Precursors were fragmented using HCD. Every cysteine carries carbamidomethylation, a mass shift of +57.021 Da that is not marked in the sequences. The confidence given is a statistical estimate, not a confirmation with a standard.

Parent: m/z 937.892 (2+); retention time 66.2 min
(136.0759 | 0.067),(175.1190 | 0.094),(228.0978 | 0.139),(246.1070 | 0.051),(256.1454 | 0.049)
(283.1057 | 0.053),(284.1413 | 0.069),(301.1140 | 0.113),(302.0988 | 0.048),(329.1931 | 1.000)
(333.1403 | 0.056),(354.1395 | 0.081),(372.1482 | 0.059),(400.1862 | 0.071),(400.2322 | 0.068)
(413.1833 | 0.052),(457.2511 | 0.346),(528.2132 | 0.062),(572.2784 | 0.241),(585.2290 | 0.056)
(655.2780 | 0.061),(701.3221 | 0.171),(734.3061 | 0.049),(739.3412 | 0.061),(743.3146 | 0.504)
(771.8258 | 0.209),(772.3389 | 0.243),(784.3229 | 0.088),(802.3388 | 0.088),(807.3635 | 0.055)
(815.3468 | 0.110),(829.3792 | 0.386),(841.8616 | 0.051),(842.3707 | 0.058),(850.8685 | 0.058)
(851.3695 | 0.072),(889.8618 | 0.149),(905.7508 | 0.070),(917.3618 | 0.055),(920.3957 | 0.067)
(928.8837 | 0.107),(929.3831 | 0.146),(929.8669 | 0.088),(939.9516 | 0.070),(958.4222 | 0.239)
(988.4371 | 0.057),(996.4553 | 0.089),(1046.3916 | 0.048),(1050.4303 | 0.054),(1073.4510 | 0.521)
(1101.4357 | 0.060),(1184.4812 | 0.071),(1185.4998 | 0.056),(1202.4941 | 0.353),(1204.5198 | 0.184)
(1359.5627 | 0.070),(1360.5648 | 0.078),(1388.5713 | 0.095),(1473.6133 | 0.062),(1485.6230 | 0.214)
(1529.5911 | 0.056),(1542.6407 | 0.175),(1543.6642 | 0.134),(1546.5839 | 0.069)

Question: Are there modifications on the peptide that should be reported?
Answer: None to report.

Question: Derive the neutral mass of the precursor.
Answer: Using (m/z − 1.00728) × 2, the mass is 1873.769 Da.

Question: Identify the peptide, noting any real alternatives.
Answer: SSASGPWEDEGAEDGAPGR (prob. 0.99)

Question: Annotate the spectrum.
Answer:
mz,ion
175.1190,y1
228.0978,b3-H2O
246.1070,b3
256.1454,PW-CO internal
284.1413,PW internal
302.0988,DEG internal
329.1931,y3
333.1403,b4
372.1482,b5-H2O
400.2322,y4
413.1833,PWE internal
457.2511,y5
572.2784,y6
655.2780,b7-H2O
701.3221,y7
734.3061,y14-H2O++
743.3146,y14++
771.8258,y15++
784.3229,b8-H2O
802.3388,b8
815.3468,y16++
829.3792,y9
841.8616,y17-H2O++
842.3707,y17-H2O++ M+1
850.8685,y17++
851.3695,y17++ M+1
917.3618,b9
928.8837,prec-H2O++
929.3831,prec-NH3++
958.4222,y10
1073.4510,y11
1184.4812,y12-H2O
1202.4941,y12
1388.5713,y13
1485.6230,y14
1542.6407,y15
1546.5839,b16